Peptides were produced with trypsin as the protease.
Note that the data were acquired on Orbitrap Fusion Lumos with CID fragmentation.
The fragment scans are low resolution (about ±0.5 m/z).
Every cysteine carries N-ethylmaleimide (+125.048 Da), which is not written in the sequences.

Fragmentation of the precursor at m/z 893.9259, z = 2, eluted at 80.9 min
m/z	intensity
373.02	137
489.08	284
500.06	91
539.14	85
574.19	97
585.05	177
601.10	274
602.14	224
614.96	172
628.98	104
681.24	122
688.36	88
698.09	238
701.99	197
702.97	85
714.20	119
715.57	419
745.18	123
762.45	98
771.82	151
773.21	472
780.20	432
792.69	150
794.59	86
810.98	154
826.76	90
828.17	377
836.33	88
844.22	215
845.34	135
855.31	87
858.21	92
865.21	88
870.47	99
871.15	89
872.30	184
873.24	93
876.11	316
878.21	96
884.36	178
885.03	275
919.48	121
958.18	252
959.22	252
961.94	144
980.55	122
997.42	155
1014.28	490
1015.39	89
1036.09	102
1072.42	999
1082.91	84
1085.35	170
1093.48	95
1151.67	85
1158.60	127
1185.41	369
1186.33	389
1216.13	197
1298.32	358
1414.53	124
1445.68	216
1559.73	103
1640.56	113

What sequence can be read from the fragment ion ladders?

Precursor (2+) at m/z 893.9259: neutral mass 1785.837 Da.

y series (read from the C-terminus; start 19.018, water plus a proton):
y(n) 373.02: +354.00 = a stretch that the mass alone does not identify
y(n) 601.10: +228.08 = C(+125.05)
y(n) 773.21: +172.11 = tentatively A + T, or D + G, order unknown
y(n) 844.22: +71.01 = A
y(n) 958.18: +113.96 = N
y(n) 1072.42: +114.24 = N
y(n) 1185.41: +112.99 = L/I
y(n) 1298.32: +112.91 = L/I
y(n) 1445.68: +147.36 = F
y(n) 1559.73: +114.05 = N
Subtract the last y ion from the whole peptide (MH+): 227.11 = tentatively A + R, or K/Q + V, or L/I + N, order unknown

Reading the b ions from the N-terminus, with a proton (1.007) as the start:
b(n) 489.08: +488.07 = a stretch that the mass alone does not identify
b(n) 1014.28: +525.20 = a stretch that the mass alone does not identify
b(n) 1186.33: +172.05 = tentatively A + T, or D + G, order unknown
b(n) 1414.53: +228.20 = C(+125.05)
b(n) 1640.56: +226.03 = tentatively E + P, or L/I + L/I, order unknown
Remaining mass between the last b ion and MH+ - H2O: 128.27 = K/Q

That gives <gap 227.11>NFLLNNA<gap 172.05>C<gap 226.03>(K/Q); these steps do not settle the rest. L = Leu or Ile.

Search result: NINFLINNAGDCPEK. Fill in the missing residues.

NI weighs 227.127, for the gap of 227.11.
GD weighs 172.048, for the gap of 172.05.
PE weighs 226.095, for the gap of 226.03.
Peptide mass: 1785.836 Da (calculated).

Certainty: near certain
Identified fragments:
373.02: y3
489.08: b4
574.19: a5
585.05: b5-NH3
601.10: y4
698.09: b6-NH3 or y5-H2O
773.21: y6
780.20: y13²⁺
844.22: y7
845.34: y7+i
885.03: precursor-H2O²⁺
958.18: y8
997.42: b9-NH3
1014.28: b9
1015.39: b9+i
1072.42: y9
1185.41: y10
1186.33: b11
1298.32: y11
1414.53: b12
1445.68: y12
1559.73: y13
1640.56: b14